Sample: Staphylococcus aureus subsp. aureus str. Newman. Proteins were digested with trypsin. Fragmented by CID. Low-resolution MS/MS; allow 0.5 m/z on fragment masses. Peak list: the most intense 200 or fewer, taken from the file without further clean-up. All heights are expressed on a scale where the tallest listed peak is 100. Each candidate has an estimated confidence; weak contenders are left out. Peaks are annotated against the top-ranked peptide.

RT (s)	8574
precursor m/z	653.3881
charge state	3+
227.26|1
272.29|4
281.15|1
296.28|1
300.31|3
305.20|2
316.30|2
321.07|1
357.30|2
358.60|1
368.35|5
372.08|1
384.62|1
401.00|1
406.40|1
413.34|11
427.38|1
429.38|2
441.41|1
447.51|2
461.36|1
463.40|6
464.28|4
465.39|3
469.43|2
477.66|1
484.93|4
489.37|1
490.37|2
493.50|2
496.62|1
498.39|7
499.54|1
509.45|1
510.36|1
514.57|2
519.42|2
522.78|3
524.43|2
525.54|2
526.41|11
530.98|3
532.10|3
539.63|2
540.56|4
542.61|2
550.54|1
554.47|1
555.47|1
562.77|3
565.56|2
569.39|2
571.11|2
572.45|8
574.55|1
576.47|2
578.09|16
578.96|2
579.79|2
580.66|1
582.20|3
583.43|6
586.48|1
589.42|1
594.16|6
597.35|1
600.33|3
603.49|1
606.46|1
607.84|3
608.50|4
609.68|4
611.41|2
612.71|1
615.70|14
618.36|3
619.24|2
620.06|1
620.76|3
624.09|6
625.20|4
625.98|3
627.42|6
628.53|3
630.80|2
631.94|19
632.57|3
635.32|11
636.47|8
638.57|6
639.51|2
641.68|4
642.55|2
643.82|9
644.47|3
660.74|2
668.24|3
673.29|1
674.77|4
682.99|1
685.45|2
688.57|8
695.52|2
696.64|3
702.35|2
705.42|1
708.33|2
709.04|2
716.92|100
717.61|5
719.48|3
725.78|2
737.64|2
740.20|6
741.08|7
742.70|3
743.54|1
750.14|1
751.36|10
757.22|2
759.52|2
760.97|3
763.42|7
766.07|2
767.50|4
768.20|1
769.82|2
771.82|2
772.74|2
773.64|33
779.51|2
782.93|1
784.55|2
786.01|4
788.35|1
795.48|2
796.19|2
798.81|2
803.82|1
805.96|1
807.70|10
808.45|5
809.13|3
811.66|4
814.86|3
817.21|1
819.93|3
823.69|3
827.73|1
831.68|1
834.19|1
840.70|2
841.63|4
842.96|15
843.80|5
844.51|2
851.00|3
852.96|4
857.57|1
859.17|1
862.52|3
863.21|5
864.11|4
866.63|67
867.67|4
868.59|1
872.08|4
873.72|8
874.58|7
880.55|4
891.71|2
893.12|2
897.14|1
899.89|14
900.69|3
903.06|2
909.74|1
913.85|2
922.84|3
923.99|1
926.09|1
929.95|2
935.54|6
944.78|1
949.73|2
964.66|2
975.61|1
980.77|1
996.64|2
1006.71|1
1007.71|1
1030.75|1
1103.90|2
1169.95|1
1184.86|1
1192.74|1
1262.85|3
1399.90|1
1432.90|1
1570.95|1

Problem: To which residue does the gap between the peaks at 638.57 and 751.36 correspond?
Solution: That is a gap of 112.79, so it matches leucine or isoleucine (L/I) (residue mass 113.08).

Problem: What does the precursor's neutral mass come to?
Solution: The value is 1957.142 Da, the product of (m/z − 1.00728) and 3.

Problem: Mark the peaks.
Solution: 638.57 y(6), 751.36 y(7) +I, 935.54 y(9) +AI, 1262.85 y(12) +PDD, 631.94 y(12)++, 688.57 y(13)++ +I, 716.92 y(14)++ +G, 773.64 y(15)++ +L, 866.63 y(16)++ +W, 578.09 y(16)+++, 615.70 y(17)+++ +L, 413.34 b(3) +LLW, 526.41 b(4) +L, 696.64 b(6) +GI, 639.51 y(6) isotope

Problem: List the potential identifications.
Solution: LLWLGIPDDAIIGALHIK, 0.99

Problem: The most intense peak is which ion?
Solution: Peak m/z 716.92 -> y(14)++: the last 14 residues (GIPDDAIIGALHIK), charge 2+.

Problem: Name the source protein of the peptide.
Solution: Glyoxalase (NWMN_1105, A0A0H3K8B1), residues 157 to 174.

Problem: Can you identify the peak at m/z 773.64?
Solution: m/z 773.64 = y(15)++; the last 15 residues (LGIPDDAIIGALHIK), charge 2+.

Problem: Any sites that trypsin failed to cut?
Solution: None present.